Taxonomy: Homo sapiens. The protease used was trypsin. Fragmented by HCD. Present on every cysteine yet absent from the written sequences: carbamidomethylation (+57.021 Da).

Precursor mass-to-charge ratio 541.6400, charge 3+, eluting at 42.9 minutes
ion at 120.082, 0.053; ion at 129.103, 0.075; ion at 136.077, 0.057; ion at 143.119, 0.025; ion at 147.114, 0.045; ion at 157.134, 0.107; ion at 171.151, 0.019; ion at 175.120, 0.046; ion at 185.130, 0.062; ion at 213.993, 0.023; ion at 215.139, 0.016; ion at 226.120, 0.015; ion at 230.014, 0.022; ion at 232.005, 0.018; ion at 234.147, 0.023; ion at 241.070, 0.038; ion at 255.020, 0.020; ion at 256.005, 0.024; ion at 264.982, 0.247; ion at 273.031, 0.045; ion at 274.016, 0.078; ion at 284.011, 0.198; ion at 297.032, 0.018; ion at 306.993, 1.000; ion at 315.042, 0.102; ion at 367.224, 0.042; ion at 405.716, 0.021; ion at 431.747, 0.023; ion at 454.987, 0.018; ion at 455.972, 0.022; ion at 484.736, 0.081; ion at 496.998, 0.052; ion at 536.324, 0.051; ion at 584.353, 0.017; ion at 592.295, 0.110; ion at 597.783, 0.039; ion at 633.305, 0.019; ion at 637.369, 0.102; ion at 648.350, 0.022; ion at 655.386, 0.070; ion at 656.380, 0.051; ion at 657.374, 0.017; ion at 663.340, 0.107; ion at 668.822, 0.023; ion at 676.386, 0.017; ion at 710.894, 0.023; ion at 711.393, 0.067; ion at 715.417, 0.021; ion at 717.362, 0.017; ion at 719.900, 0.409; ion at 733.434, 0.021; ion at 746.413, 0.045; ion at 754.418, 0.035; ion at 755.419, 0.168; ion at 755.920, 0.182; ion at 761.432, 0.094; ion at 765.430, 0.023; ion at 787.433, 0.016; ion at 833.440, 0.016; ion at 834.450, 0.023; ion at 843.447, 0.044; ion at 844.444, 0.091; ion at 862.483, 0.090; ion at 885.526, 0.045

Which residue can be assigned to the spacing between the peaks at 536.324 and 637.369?
The match is threonine (T): gap 101.045, residue mass 101.048.

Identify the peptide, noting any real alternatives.
1) LASGRYLPQTYVVR: very likely, 90%

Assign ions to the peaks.
136.08 -> imm(Y); 157.13 -> a2; 175.12 -> y1; 185.13 -> b2; 431.75 -> y7²⁺; 536.32 -> y4; 637.37 -> y5; 648.35 -> b6; 676.39 -> y11²⁺; 710.89 -> y12-H2O²⁺; 711.39 -> y12-NH3²⁺; 719.90 -> y12²⁺; 746.41 -> y13-H2O²⁺; 755.42 -> y13²⁺; 755.92 -> y13²⁺ isotope; 761.43 -> b7; 765.43 -> y6; 862.48 -> y7

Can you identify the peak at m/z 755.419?
At m/z 755.419: y13²⁺, corresponding to the last 13 residues (ASGRYLPQTYVVR), charge 2+.

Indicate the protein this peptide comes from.
Integral membrane protein 2A (ITM2A, O43736), residues 183 to 196.

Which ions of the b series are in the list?
b2, b6 and b7.

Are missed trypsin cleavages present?
Cleavage was missed after R5, for a total of 1.